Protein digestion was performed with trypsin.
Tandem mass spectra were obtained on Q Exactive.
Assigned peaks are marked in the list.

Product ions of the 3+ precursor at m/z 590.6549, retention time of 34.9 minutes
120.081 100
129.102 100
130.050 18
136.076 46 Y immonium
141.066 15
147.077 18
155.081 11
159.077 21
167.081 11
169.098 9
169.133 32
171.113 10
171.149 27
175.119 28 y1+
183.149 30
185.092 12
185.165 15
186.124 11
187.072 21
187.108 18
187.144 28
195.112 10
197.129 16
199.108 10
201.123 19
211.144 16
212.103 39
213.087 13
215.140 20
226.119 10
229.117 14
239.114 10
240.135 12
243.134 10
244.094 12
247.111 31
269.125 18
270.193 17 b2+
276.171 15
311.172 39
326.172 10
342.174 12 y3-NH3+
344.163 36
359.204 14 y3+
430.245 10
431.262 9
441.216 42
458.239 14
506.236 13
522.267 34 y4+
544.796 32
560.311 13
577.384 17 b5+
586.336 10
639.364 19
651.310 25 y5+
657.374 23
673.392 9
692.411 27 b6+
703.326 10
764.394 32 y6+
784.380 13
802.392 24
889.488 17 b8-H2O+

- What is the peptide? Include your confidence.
  RLPPLDQSVIEYPSR
Confidence: 0.99

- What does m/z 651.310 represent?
  m/z: 651.310 | Ion: y5+ | Description: the last 5 residues (EYPSR), charge 1+

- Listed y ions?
  y1, y3, y4, y5 and y6.

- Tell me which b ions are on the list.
  b2, b5 and b6.

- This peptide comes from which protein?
  geranylgeranyl diphosphate synthase (AA0117_g9093, A0A4Q4N8L2, Alternaria alternata), residues 402 to 416 (other genes whose proteins hold it: 1).